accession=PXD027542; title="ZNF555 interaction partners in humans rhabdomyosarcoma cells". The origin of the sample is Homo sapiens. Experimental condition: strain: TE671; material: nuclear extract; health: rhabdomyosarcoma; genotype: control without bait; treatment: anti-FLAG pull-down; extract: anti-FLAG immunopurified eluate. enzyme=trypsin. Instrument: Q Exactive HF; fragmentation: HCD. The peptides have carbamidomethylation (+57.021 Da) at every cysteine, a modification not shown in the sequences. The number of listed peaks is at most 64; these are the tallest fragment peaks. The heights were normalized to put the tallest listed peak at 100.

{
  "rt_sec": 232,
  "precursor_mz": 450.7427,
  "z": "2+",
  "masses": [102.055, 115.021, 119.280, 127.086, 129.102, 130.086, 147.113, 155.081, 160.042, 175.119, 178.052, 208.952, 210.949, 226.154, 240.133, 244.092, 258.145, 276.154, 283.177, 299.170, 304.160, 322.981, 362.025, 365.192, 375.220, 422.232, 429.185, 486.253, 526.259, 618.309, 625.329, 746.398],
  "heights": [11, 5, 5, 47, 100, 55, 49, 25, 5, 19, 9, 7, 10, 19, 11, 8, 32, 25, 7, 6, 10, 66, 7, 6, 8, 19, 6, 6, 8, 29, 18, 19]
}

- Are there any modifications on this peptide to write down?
  Modifications to report: none.

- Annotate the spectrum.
  - imm(E), 102.055
- a2, 127.086
- y1-H2O, 129.102
- y1-NH3, 130.086
- y1, 147.113
- b2, 155.081
- int PK, 226.154
- int NE, 244.092
- y2-H2O, 258.145
- y2, 276.154
- b3, 283.177
- b6-H2O 2+, 304.160
- y6-NH3 2+, 365.192
- y3, 375.220
- y7 2+, 422.232
- y4-H2O, 486.253
- b5, 526.259
- y5, 618.309
- b6, 625.329
- y6, 746.398

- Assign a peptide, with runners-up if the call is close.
  GPKNEVEK, probability 99%

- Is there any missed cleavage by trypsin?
  No cut occurred after K3, so the count is 1.

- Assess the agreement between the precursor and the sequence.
  Theory gives m/z 450.7429; the error is then -0.4 ppm.